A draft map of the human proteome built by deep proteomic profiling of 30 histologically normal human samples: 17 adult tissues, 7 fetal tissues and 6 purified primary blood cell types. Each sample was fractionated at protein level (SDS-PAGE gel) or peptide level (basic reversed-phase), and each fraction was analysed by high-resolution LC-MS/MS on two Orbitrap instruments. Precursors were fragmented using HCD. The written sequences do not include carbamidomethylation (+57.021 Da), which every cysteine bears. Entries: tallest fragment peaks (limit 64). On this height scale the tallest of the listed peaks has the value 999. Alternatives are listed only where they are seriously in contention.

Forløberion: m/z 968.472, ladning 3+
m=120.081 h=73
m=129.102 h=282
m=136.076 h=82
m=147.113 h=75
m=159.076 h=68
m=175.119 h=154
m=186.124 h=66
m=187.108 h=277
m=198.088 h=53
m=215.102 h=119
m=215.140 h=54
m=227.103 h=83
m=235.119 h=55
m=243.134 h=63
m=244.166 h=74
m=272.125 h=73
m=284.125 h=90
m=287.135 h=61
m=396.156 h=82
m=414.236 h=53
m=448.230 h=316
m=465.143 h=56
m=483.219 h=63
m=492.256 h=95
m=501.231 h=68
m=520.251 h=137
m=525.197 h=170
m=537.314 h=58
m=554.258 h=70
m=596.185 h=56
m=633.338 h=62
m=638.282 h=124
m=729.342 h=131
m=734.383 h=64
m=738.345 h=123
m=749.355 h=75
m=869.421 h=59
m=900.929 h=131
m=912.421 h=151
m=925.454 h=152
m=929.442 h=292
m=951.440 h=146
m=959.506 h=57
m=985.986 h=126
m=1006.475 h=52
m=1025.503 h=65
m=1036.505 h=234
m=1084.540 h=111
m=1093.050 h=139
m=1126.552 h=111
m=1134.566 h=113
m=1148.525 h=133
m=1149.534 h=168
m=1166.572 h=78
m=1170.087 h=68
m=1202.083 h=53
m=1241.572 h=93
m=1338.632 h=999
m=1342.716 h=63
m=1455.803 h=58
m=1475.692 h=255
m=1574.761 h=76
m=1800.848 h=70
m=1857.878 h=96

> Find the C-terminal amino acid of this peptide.
R, arginine.

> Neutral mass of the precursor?
Result 2902.394 Da; calc: (m/z − 1.00728) × 3.

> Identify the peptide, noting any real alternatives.
DVGTGAAM[+15.9949]LTLGPEVHPDTIYSVDWSR
Certainty: 99%
Next best: -

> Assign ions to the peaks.
136.076 imm. Y, 159.076 internal GT, 175.119 y1, 187.108 a2, 215.102 b2, 215.140 internal LT, 227.103 internal PE, 235.119 internal HP, 272.125 b3, 284.125 internal GPE, 287.135 internal GTGA, 448.230 y3, 483.219 b6-H2O, 501.231 b6, 554.258 b7-H2O, 729.342 y12-H2O++, 738.345 y12++, 749.355 y6, 900.929 y15++, 912.421 y7, 929.442 y16++, 985.986 y17++, 1025.503 y8, 1036.505 y18++, 1084.540 y19-NH3++, 1093.050 y19++, 1126.552 y9, 1134.566 y20-CH4SO++, 1166.572 y20++, 1170.087 y21-CH4SO++, 1202.083 y21++, 1241.572 y10, 1338.632 y11, 1475.692 y12, 1574.761 y13, 1800.848 y15, 1857.878 y16